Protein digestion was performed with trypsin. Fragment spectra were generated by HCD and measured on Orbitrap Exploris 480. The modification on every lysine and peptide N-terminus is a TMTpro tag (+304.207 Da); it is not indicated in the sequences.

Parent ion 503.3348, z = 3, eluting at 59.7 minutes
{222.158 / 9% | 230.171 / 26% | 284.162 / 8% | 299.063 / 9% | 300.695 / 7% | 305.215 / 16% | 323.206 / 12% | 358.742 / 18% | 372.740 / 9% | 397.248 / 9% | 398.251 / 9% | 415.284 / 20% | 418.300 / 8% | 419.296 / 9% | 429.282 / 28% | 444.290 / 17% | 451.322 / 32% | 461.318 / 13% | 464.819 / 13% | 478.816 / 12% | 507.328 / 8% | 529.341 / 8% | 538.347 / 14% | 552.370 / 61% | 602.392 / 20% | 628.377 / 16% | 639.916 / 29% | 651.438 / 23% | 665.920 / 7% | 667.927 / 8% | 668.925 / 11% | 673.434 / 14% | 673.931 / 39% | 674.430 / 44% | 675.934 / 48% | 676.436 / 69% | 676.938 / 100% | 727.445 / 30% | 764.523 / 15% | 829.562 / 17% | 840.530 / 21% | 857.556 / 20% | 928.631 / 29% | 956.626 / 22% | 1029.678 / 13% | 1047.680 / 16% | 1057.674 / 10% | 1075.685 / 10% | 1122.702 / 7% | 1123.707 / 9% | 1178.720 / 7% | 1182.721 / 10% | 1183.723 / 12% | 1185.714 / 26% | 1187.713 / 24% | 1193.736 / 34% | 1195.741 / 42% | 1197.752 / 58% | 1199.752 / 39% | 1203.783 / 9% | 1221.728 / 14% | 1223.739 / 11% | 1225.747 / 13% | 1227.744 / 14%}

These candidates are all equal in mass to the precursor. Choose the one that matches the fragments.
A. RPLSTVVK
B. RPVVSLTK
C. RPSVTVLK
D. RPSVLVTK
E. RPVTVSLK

Answer: D
The counts of b and y ions that match are 5 for A, 8 for B, 8 for C, 14 for D and 8 for E.

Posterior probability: 0.99
Peak identities: {"PSV internal": 284.162, "intact tag": 305.215, "b3^2": 323.206, "b4^2": 372.740, "PSVL internal": 397.248, "b5^2": 429.282, "y1": 451.322, "b1": 461.318, "b6^2": 478.816, "b7^2": 529.341, "y2": 552.370, "b3-17": 628.377, "y3": 651.438, "b4-17": 727.445, "y4": 764.523, "a5": 829.562, "b5-17": 840.530, "b5": 857.556, "a6": 928.631, "b6": 956.626, "a7": 1029.678, "y7": 1047.680, "b7": 1057.674}